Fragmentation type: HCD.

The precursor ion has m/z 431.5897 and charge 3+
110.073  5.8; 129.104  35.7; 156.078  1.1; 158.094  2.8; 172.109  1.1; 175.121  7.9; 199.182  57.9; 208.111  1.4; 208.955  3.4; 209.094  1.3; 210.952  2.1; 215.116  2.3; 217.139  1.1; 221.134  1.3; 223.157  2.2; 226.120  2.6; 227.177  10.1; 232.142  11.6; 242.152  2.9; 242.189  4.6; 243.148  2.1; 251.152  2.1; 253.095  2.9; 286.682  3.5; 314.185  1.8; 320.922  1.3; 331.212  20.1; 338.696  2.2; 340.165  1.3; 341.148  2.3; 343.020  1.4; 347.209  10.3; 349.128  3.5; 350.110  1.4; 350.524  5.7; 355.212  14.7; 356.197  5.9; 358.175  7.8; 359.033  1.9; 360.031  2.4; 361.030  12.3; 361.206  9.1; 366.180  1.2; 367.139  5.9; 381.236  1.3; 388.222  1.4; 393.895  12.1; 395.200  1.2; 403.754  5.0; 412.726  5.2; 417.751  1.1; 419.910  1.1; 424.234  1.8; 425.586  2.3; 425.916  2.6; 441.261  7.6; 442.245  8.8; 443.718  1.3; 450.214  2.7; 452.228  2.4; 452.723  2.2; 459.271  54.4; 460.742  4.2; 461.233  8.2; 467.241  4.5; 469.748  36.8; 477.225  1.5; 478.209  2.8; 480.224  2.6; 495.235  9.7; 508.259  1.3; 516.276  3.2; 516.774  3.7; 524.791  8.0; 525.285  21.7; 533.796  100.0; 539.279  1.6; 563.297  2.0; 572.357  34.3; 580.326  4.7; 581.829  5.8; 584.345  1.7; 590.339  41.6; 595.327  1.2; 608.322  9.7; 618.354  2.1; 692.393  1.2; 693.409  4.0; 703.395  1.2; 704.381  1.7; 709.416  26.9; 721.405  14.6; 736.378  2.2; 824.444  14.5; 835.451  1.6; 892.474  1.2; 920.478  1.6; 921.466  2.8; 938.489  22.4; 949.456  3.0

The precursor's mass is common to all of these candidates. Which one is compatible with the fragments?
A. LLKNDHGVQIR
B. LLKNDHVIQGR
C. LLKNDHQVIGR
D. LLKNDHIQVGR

Answer: D (LLKNDHIQVGR). Count of matched b and y ions: 15 for A, 16 for B, 16 for C and 19 for D.

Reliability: very high
Annotated peaks: y1 175.121, y2 232.142, y3 331.212, y4 459.271, y5 572.357, y5++ 286.682, y6 709.416, y6++ 355.212, y7 824.444, y7++ 412.726, y8 938.489, y8++ 469.748, y9++ 533.796, y9+++ 356.197, y10++ 590.339, y10+++ 393.895, b2 227.177, b5 584.345, b6 721.405, b6++ 361.206, b7++ 417.751, y1-NH3 158.094, y2-NH3 215.116, y3-NH3 314.185, y4-H2O 441.261, y4-NH3 442.245, y6-NH3 692.393, y8-H2O 920.478, y8-NH3 921.466, y8-H2O++ 460.742, y8-NH3++ 461.233, y9-H2O++ 524.791, y9-NH3++ 525.285, y10-NH3++ 581.829, b6-H2O 703.395, b6-NH3 704.381, a2 199.182, a6 693.409, precursor-H2O+++ 425.586, precursor-NH3+++ 425.916, int HI-CO 223.157, int IQ 242.152, int LK 242.189, int KN 243.148, int HI 251.152, int DH 253.095, int KND 358.175, int DHI 366.180, int NDH 367.139, int NDHI 480.224, int KNDH 495.235, imm(H) 110.073